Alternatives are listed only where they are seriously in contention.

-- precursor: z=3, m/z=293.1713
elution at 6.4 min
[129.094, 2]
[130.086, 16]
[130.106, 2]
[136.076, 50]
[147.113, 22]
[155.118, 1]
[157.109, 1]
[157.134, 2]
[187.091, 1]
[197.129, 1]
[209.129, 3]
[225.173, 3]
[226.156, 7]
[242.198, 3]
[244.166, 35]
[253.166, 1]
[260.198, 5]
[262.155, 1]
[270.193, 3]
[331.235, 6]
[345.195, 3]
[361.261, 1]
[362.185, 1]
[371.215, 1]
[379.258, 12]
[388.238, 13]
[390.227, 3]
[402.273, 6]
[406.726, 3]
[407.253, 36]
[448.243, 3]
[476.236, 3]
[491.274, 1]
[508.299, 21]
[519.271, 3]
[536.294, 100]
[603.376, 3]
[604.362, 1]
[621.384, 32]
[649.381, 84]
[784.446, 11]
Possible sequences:
1) KLCMAALK | 90%
Mods: none | Chemical formula: C38H72N10O9S2 | Monoisotopic mass: 876.4925 Da | Intensity explained: 13% | Bond coverage: 5 of 7 | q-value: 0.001 | Residues whose order the peaks leave open: K1-C3
Ion assignments:
130.086	y1-NH3
147.113	y1
260.198	y2
331.235	y3
345.195	b3
402.273	y4
448.243	a4
476.236	b4

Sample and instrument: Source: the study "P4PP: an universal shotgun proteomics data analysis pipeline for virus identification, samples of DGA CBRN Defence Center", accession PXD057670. Recorded for this sample: strain: Vero; material: cell culture supernatant; extract: SP3 bead-based trypsin digest. Protease for the digest: trypsin. The mass spectrometer used for acquisition was Q Exactive.